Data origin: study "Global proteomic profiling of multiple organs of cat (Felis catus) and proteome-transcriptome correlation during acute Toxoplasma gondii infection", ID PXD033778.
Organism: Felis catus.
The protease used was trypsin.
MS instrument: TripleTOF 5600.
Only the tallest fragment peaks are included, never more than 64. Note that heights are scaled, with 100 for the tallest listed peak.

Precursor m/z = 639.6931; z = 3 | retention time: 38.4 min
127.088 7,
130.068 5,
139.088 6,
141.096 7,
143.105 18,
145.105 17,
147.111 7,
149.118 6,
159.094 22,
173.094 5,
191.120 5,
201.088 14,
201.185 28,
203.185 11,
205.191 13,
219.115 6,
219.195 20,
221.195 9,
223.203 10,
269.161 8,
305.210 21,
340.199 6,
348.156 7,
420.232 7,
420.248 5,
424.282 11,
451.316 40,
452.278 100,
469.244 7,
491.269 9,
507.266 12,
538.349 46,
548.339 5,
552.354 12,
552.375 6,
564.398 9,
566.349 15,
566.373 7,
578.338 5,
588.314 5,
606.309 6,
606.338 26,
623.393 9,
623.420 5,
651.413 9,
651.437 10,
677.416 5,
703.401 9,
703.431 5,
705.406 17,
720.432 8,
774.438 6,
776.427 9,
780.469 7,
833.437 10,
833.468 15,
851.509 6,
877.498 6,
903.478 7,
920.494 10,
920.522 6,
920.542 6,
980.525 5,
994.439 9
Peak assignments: 451.32 y1 +K(itraq8); 564.40 y2 +I; 491.27 b2 +(itraq8)-AD; 994.44 b6; 305.21 whole tag
First choice: (itraq8)-ADMENEFVLIK(itraq8) [about even, 55%] or (itraq8)-TSSVFEDPVISK(itraq8) [less likely, 15%]
The evidence is split between these peptides.
Neutral mass: 1916.057 Da